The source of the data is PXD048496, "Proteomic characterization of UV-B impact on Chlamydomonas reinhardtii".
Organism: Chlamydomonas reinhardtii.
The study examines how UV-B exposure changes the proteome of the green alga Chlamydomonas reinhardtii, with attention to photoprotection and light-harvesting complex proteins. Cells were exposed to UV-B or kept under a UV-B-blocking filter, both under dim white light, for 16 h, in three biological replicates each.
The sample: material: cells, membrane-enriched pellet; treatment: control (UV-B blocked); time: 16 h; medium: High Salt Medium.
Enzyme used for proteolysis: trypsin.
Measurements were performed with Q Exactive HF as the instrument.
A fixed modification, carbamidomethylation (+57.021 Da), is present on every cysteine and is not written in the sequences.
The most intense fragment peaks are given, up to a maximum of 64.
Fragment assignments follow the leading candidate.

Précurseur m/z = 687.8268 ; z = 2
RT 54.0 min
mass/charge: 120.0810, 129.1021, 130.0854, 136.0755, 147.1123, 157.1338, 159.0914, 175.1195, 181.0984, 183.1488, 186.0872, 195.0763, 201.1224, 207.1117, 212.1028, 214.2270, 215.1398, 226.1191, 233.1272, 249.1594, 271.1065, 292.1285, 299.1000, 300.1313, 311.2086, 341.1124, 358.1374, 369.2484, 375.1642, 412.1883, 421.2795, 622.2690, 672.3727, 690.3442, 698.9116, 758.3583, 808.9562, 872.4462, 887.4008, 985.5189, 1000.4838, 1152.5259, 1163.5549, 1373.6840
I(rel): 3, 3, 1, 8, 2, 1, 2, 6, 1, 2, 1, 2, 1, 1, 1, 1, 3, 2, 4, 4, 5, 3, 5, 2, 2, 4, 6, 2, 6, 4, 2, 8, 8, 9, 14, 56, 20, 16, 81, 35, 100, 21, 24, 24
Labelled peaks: 175.1195 (y1 +R); 758.3583 (y5); 887.4008 (y6 +E); 1000.4838 (y7 +I); 1163.5549 (y8 +Y); 212.1028 (b2 +NP); 375.1642 (b3 +Y); 195.0763 (b2-NH3); 358.1374 (b3-NH3); 136.0755 (immonium Y); 159.0914 (immonium W)
Putative peptide: NPYIEAWYYR
Confidence: 99%
Mods: none | Elemental formula: C67H87N15O17 | Calculated monoisotopic mass: 1373.6404 Da | Precursor mass error: -1.0 ppm | Share of listed intensity explained: 58% | Bonds covered: 5 of 9 | Protein match: Mitochondrial NADH:ubiquinone oxidoreductase 13 kDa subunit (CHLRE_03g204650v5, Q6QIV9) | Position in protein: 66-75 | Taxon: Chlamydomonas reinhardtii